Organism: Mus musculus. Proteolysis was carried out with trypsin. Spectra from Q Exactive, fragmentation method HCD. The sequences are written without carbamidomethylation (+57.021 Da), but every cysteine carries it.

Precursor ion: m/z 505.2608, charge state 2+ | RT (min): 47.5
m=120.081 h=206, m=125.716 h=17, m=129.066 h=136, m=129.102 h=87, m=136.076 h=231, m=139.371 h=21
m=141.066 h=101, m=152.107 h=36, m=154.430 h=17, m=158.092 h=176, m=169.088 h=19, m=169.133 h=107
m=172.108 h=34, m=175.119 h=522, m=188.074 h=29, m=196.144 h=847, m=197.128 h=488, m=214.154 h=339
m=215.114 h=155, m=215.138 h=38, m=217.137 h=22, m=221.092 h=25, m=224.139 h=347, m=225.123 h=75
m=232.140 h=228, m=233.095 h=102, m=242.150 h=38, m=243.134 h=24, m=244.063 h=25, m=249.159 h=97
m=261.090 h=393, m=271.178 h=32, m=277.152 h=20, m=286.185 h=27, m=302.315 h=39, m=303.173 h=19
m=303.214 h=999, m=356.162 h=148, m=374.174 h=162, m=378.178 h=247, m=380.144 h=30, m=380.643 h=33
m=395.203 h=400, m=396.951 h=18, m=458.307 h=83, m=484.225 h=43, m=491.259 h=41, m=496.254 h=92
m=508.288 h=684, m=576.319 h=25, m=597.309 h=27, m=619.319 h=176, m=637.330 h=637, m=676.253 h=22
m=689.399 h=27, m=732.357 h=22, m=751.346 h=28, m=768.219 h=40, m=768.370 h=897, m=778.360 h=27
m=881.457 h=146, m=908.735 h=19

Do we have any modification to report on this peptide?
No, none to report.

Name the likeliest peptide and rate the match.
- QLMELYGR | 99%

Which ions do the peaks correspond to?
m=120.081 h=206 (unknown), m=125.716 h=17 (unknown), m=129.066 h=136 (unknown), m=129.102 h=87 (unknown), m=136.076 h=231 (Y immonium), m=139.371 h=21 (unknown)
m=141.066 h=101 (unknown), m=152.107 h=36 (unknown), m=154.430 h=17 (unknown), m=158.092 h=176 (y1-NH3), m=169.088 h=19 (unknown), m=169.133 h=107 (unknown)
m=172.108 h=34 (unknown), m=175.119 h=522 (y1), m=188.074 h=29 (unknown), m=196.144 h=847 (unknown), m=197.128 h=488 (unknown), m=214.154 h=339 (a2)
m=215.114 h=155 (y2-NH3), m=215.138 h=38 (internal-EL-CO), m=217.137 h=22 (unknown), m=221.092 h=25 (internal-YG), m=224.139 h=347 (b2-H2O), m=225.123 h=75 (b2-NH3)
m=232.140 h=228 (y2), m=233.095 h=102 (internal-ME-CO), m=242.150 h=38 (b2), m=243.134 h=24 (internal-EL), m=244.063 h=25 (unknown), m=249.159 h=97 (internal-LY-CO)
m=261.090 h=393 (internal-ME), m=271.178 h=32 (unknown), m=277.152 h=20 (internal-LY), m=286.185 h=27 (unknown), m=302.315 h=39 (unknown), m=303.173 h=19 (unknown)
m=303.214 h=999 (unknown), m=356.162 h=148 (b3-NH3), m=374.174 h=162 (internal-LME), m=378.178 h=247 (y3-NH3), m=380.144 h=30 (unknown), m=380.643 h=33 (unknown)
m=395.203 h=400 (y3), m=396.951 h=18 (unknown), m=458.307 h=83 (unknown), m=484.225 h=43 (b4-H2O), m=491.259 h=41 (y4-NH3), m=496.254 h=92 (precursor-H2O++)
m=508.288 h=684 (y4), m=576.319 h=25 (unknown), m=597.309 h=27 (b5-H2O), m=619.319 h=176 (y5-H2O), m=637.330 h=637 (y5), m=676.253 h=22 (unknown)
m=689.399 h=27 (unknown), m=732.357 h=22 (unknown), m=751.346 h=28 (y6-NH3), m=768.219 h=40 (unknown), m=768.370 h=897 (y6), m=778.360 h=27 (unknown)
m=881.457 h=146 (y7), m=908.735 h=19 (unknown)